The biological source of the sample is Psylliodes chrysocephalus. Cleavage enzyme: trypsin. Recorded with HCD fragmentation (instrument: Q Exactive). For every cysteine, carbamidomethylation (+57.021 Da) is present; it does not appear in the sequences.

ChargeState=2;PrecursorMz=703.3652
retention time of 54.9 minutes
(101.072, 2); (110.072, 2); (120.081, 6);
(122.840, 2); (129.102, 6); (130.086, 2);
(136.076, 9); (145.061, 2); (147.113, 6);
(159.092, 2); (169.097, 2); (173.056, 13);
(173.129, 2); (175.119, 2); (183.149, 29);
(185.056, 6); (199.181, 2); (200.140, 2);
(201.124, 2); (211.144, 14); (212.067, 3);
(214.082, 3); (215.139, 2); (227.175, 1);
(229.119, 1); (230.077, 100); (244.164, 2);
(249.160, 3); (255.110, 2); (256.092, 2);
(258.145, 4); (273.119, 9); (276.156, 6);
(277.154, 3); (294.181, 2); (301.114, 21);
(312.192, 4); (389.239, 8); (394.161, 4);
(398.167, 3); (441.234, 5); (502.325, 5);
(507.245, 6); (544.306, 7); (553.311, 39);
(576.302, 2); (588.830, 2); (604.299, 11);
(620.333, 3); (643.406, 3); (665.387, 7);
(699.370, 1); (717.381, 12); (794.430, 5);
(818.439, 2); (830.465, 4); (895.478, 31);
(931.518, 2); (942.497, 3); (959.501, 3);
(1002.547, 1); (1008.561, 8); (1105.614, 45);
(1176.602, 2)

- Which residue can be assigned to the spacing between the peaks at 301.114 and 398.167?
  They sit 97.053 apart, and that matches proline (P) (residue mass 97.053).

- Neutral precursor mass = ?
  (m/z − 1.00728) × 2 = 1404.716 Da.

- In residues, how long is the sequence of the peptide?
  13 residues.

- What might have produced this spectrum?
  DGGAPITEYIIEK (99%)

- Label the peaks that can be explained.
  [(230.077, "b3"), (1105.614, "y9"), (553.311, "y9++"), (895.478, "y7"), (183.149, "internal-PI-CO"), (301.114, "b4"), (211.144, "internal-PI"), (173.056, "b2"), (717.381, "internal-PITEYI"), (604.299, "internal-PITEY"), (136.076, "immonium Y"), (273.119, "a4"), (389.239, "y3"), (1008.561, "y8"), (665.387, "y5"), (544.306, "y9-H2O++"), (147.113, "y1"), (276.156, "y2"), (129.102, "y1-H2O"), (507.245, "internal-ITEY"), (794.430, "y6"), (502.325, "y4"), (441.234, "internal-PITE"), (312.192, "internal-PIT"), (394.161, "internal-TEY"), (258.145, "y2-H2O"), (212.067, "b3-H2O"), (277.154, "internal-YI"), (249.160, "internal-YI-CO"), (398.167, "b5"), (130.086, "y1-NH3"), (294.181, "internal-PIT-H2O"), (145.061, "a2"), (199.181, "internal-II-CO"), (588.830, "y10++"), (215.139, "internal-IT"), (169.097, "internal-AP"), (227.175, "internal-II")]